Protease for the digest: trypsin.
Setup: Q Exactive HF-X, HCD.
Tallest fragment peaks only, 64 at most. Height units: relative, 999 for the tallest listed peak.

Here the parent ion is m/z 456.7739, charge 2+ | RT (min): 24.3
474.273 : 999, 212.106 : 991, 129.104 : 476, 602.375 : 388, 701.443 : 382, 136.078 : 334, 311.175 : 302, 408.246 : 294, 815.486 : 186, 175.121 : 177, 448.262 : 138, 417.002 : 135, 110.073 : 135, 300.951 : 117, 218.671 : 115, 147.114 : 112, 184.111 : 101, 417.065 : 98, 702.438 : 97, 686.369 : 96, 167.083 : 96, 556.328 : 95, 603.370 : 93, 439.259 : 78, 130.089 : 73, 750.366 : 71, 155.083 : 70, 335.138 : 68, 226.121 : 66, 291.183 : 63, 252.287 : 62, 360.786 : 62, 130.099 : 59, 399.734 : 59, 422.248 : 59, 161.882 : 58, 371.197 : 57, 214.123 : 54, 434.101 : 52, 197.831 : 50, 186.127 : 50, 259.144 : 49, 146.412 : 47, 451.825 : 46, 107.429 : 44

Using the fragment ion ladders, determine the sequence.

A precursor at m/z 456.7739 with charge 2+ means a neutral mass of 911.533 Da.

y series, reading in from the C-terminus, initial value water plus a proton (19.018):
y1 175.121: +156.103 = R
y(n) 474.273: +299.152 = a gap, perhaps L/I + W
y(n) 602.375: +128.102 = K
y(n) 701.443: +99.068 = V
y(n) 815.486: +114.043 = N
MH+ - last y ion: 97.05 = P

The b series is read from the N-terminus and starts from a proton (1.007):
b2 212.106: +211.099 = a gap, perhaps N + P
b3 311.175: +99.069 = V

Putting the steps together: PNVK[gap 299.152]R. This is not a full sequence.

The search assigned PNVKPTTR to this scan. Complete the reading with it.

299.152 = PTT (calculated 299.148)
Its calculated mass is 911.519 Da, and the precursor gives 911.533.

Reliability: 0.99
Fragment assignments: 175.12 [y1], 474.27 [y4], 602.38 [y5], 701.44 [y6], 815.49 [y7], 408.25 [y7++], 212.11 [b2], 311.18 [b3], 259.14 [y2-NH3], 399.73 [y7-NH3++], 422.25 [b4-NH3], 184.11 [a2], 448.26 [precursor-NH3++], 186.13 [internal-NV-CO], 214.12 [internal-NV]